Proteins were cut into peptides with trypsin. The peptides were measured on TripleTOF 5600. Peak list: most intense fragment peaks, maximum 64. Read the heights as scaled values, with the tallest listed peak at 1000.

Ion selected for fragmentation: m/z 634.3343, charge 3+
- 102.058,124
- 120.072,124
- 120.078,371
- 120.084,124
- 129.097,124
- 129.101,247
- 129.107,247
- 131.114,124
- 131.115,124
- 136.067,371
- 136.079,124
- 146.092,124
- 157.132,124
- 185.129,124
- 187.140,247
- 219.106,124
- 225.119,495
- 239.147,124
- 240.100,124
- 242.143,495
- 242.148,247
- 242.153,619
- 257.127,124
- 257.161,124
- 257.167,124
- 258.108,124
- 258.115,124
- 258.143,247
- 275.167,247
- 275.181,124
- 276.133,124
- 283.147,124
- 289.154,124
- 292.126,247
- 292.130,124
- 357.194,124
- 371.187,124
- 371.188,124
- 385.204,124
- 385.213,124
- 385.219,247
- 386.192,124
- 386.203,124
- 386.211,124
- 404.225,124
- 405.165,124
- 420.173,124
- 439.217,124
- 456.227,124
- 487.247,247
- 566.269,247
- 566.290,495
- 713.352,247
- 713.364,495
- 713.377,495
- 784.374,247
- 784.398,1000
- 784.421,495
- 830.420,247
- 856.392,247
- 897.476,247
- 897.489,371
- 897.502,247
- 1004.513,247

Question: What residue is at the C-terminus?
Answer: K, lysine.

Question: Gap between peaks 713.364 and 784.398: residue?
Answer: The step is 71.034; alanine (A) has residue mass 71.037 and matches it.

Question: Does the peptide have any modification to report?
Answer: Negative.

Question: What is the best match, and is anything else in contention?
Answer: LQEFKQETLAFYQQK
Confidence in the match: near certain

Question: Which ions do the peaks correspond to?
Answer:
mz,ion
784.398,y6
566.290,y4
713.364,y5
120.078,immonium F
897.489,y7
129.101,y1-H2O
242.148,b2
258.143,y2-NH3
275.167,y2
385.219,y3-H2O
487.247,internal-KQET
830.420,y13^2+
1004.513,b8
136.079,immonium Y
257.161,y2-H2O
371.188,b3
386.203,y3-NH3

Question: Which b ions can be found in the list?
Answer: b2, b3 and b8.

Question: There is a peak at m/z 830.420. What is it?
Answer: The peak at m/z 830.420 comes from y13^2+, that is, the last 13 residues (EFKQETLAFYQQK), charge 2+.

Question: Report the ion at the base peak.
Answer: The peak at m/z 784.398 comes from y6, that is, the last 6 residues (AFYQQK), charge 1+.

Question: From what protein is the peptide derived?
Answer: ATP synthase subunit b, chloroplastic (atpF, Q8HTL5), residues 117 to 131.